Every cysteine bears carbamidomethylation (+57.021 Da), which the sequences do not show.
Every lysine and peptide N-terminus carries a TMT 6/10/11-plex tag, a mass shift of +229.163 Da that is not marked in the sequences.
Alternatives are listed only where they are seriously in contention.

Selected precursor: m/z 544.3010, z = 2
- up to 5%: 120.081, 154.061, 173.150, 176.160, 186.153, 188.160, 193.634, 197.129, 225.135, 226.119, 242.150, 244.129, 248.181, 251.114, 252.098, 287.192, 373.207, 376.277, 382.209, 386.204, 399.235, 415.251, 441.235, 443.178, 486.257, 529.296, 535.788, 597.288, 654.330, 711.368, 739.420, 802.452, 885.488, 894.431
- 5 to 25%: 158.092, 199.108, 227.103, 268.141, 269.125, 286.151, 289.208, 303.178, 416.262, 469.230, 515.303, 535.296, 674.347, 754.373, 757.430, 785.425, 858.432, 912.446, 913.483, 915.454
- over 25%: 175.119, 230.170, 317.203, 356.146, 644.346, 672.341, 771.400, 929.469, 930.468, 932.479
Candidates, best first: {"SPEEIQR": "95%"}
Modified residues: only the fixed ones; Formula: C43[13C]4H79N12[15N]O16; Error: +0.2 ppm; Explained intensity: 67%; Backbone bonds with an ion: 5 of 6; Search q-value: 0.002; Measured neutral mass: 1086.587 Da
Ions assigned: 158.092 -> y1-NH3, 175.119 -> y1, 199.108 -> int(PE-CO), 227.103 -> int(PE), 230.170 -> tag ion, 242.150 -> int(IQ), 286.151 -> y2-NH3, 289.208 -> a1, 303.178 -> y2, 317.203 -> b1, 356.146 -> int(PEE), 386.204 -> y6++, 399.235 -> y3-NH3, 416.262 -> y3, 469.230 -> int(PEEI), 515.303 -> a3, 535.296 -> parent-H2O++, 535.788 -> parent-NH3++, 597.288 -> int(PEEIQ), 644.346 -> a4, 654.330 -> b4-H2O, 672.341 -> b4, 674.347 -> y5, 754.373 -> y6-NH3, 757.430 -> a5, 771.400 -> y6, 785.425 -> b5, 885.488 -> a6, 913.483 -> b6

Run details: The origin of the sample is Rattus norvegicus. Sample details: material: whole brain. Proteins were proteolysed with trypsin. Fragment spectra were generated by HCD and measured on Orbitrap Fusion.